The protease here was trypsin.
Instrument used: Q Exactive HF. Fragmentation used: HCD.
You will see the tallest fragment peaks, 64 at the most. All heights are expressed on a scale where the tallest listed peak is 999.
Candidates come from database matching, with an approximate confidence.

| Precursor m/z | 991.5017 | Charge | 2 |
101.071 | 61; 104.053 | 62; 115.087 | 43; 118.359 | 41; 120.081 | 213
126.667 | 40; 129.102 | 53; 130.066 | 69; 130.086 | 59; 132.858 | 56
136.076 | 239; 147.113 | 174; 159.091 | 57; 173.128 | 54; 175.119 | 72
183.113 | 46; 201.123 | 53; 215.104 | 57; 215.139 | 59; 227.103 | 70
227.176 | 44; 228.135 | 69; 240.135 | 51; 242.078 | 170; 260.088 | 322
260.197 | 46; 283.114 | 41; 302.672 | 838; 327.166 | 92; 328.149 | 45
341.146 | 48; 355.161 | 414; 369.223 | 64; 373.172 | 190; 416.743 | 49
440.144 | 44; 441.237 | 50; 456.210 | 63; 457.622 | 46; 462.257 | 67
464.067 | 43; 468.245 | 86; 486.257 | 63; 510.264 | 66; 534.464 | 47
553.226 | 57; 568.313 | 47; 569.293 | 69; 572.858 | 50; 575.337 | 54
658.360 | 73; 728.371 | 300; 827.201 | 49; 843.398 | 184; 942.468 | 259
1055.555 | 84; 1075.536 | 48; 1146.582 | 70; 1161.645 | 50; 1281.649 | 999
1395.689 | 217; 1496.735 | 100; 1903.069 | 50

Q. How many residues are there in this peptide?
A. Its length is 18 residues.

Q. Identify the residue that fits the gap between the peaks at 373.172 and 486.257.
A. Gap of 113.085 observed, consistent with residue mass 113.084 for leucine or isoleucine (L/I).

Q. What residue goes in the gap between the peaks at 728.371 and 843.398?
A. The step is 115.027; aspartate (D) has residue mass 115.027 and matches it.

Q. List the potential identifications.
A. DGSILTNPEIVDAFTYAR (prob. 99%)

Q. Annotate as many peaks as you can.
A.
120.081 → imm(F)
136.076 → imm(Y)
173.128 → internal SI-CO
175.119 → y1
183.113 → internal SI-H2O
201.123 → internal SI
215.104 → internal VD
215.139 → internal LT
227.103 → internal PE
227.176 → internal IL
242.078 → b3-H2O
260.088 → b3
341.146 → internal NPE
355.161 → b4-H2O
373.172 → b4
468.245 → b5-H2O
486.257 → b5
510.264 → y4
569.293 → b6-H2O
728.371 → y6
843.398 → y7
942.468 → y8
1055.555 → y9
1281.649 → y11
1395.689 → y12
1496.735 → y13

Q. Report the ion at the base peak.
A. That peak, m/z 1281.649, is y11: the last 11 residues (PEIVDAFTYAR), charge 1+.

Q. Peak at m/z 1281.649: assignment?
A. m/z 1281.649 corresponds to y11, i.e. the last 11 residues (PEIVDAFTYAR), charge 1+.